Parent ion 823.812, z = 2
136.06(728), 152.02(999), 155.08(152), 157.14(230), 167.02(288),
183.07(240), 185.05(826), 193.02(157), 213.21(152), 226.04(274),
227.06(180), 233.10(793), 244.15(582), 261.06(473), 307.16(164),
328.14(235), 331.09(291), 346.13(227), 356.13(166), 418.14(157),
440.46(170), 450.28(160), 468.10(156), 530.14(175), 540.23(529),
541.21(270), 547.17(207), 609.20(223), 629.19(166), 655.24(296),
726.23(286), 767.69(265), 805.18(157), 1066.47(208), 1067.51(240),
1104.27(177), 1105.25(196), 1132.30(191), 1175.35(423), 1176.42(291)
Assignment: EMLAS[Phospho]DDEEESSPK, probability 98%
Share of listed intensity explained: 38%
Backbone bonds with an ion: 6 of 13
Protein match: Nexilin (Nexn, Q7TPW1)
Species: Mus musculus
Ions assigned:
ion	m/z
y2	244.15
y3	331.09
y4	418.14
y5	547.17
y7	805.18
b2	261.06
y2-H2O	226.04
y5-NH3	530.14
y10-H3PO4	1104.27
y11-H3PO4	1175.35
b3-H2O	356.13
b6-H3PO4	629.19
a2	233.10
a3	346.13
y11-H3PO4 13C	1176.42

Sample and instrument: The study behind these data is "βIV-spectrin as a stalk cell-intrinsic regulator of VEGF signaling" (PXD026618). organism=Mus musculus. Acquired on Orbitrap Fusion Lumos. Fragments were measured at unit resolution, so match them within 0.5 m/z.